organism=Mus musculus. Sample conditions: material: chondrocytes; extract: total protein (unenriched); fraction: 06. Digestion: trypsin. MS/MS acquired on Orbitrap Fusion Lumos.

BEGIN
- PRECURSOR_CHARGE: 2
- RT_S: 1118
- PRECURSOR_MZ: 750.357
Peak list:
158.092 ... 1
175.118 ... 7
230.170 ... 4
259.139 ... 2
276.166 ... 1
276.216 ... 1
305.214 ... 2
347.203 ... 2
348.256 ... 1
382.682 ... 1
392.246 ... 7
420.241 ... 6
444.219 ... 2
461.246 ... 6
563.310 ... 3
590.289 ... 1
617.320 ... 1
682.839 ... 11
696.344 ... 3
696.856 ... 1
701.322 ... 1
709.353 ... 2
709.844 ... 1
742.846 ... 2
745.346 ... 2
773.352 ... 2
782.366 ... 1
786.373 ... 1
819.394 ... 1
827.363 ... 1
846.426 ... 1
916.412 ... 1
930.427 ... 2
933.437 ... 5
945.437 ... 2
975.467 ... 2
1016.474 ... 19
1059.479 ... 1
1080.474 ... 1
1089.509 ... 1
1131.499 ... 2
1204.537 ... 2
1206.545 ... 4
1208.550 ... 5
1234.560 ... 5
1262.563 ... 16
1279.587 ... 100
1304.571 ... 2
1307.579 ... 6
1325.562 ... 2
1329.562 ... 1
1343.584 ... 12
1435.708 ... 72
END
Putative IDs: {"[TMTpro]-DM[Oxidation]NTQENATR": 0.99}
Formula: C52[13C]7H99N17[15N]2O24S | Monoisotopic mass: 1498.7007 Da | Source protein: ATP-binding cassette sub-family B member 6 (Abcb6, Q9DC29) | Species: Mus musculus | Measured neutral mass: 1498.699 Da | Residues the ladder does not order: none
Interpreted peaks: 175.118 [y1], 276.166 [y2], 347.203 [y3], 461.246 [y4], 590.289 [y5], 819.394 [y7], 933.437 [y8], 1080.474 [y9], 420.241 [b1], 782.366 [b4], 158.092 [y1-NH3], 259.139 [y2-NH3], 444.219 [y4-NH3], 701.322 [y6-NH3], 916.412 [y8-NH3], 1016.474 [y9-CH4SO], 617.320 [b3-CH4SO], 846.426 [b5-CH4SO], 975.467 [b6-CH4SO], 1089.509 [b7-CH4SO], 1206.545 [b8-H2O], 1307.579 [b9-H2O], 392.246 [a1], 305.214 [tag ion]